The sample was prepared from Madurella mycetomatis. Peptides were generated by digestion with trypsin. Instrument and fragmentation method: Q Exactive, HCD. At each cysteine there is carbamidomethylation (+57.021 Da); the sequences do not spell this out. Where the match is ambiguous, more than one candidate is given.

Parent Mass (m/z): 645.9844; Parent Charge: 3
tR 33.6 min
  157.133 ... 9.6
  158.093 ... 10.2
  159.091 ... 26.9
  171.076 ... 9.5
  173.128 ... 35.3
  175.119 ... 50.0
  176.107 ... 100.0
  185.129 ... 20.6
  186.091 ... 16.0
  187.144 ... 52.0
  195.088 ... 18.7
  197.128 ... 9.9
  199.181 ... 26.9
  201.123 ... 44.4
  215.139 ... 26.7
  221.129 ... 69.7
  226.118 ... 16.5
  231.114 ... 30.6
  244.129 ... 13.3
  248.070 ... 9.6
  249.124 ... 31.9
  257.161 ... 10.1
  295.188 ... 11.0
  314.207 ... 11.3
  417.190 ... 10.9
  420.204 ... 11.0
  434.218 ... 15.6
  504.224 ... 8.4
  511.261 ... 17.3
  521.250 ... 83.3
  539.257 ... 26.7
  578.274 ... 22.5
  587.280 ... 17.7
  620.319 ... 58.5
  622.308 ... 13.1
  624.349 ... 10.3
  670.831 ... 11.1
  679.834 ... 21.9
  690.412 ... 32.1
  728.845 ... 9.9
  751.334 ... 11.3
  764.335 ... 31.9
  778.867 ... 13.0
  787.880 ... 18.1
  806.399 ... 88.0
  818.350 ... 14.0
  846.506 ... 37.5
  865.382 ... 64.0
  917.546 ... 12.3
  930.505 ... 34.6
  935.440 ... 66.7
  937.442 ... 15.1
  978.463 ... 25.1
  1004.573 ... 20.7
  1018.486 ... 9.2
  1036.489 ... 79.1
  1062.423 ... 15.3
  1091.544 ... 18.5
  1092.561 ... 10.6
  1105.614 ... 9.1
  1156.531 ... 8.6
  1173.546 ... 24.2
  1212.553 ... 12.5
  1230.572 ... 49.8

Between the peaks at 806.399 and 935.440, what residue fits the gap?
The gap amounts to 129.041; the matching residue is glutamate (E) at residue mass 129.043.

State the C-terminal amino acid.
R (arginine).

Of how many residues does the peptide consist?
It contains 16 residues.

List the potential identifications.
1. FTITDKGHTEWVSCVR 99%

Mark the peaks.
175.119: y1 +R
434.218: y3 +CV
521.250: y4 +S
620.319: y5 +V
806.399: y6 +W
935.440: y7 +E
1036.489: y8 +T
1173.546: y9 +H
587.280: y9²⁺
1230.572: y10 +G
679.834: y11²⁺ +K
787.880: y13²⁺ +TD
249.124: b2 +FT
158.093: y1-NH3
257.161: y2-NH3
417.190: y3-NH3
504.224: y4-NH3
1018.486: y8-H2O
1156.531: y9-NH3
1212.553: y10-H2O
670.831: y11-H2O²⁺
778.867: y13-H2O²⁺
231.114: b2-H2O
221.129: a2
187.144: internal TI-CO
195.088: internal GH
197.128: internal TI-H2O
215.139: internal TI
244.129: internal DK
248.070: internal SC
159.091: immonium W

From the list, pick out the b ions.
b2.

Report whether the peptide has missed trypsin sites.
The count is 1, after K6.

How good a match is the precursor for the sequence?
Calculated m/z: 645.9842; error: +0.3 ppm.

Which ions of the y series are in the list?
y1, y3, y4, y5, y6, y7, y8, y9, y10, y11 and y13.